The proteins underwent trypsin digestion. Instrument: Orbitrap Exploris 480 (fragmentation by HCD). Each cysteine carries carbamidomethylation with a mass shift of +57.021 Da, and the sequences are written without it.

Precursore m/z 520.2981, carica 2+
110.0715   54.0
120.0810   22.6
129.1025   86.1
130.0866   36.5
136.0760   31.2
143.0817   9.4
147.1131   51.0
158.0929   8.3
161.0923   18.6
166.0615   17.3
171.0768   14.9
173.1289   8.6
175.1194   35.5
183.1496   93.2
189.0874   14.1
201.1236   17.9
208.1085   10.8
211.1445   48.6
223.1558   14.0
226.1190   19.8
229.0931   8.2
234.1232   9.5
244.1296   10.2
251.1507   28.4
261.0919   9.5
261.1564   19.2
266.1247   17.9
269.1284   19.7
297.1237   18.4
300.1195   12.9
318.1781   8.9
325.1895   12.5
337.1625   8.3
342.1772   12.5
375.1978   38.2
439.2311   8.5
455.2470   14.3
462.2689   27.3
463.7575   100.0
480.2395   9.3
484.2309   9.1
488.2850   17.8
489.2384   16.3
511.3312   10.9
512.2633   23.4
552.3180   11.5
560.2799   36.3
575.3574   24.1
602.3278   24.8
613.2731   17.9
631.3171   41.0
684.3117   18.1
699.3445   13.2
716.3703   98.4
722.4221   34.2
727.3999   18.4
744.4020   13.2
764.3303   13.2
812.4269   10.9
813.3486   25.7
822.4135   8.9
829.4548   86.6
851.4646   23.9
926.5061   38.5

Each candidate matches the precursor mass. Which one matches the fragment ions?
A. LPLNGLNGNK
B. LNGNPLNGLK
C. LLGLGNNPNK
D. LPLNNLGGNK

Answer: D
Ion matches (b and y): 10 for A, 3 for B, 4 for C and 13 for D.

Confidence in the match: 99%
Matched peaks: {"129.1025": "y1-H2O", "130.0866": "y1-NH3", "147.1131": "y1", "183.1496": "a2", "211.1445": "b2", "229.0931": "int. NN", "244.1296": "y2-NH3", "261.1564": "y2", "318.1781": "y3", "325.1895": "int. PLN", "342.1772": "int. LNN", "375.1978": "y4", "439.2311": "int. PLNN", "455.2470": "y9-NH3^2", "463.7575": "y9^2", "488.2850": "y5", "552.3180": "b5", "602.3278": "y6", "699.3445": "y7-NH3", "716.3703": "y7", "722.4221": "b7", "812.4269": "y8-NH3", "829.4548": "y8", "926.5061": "y9"}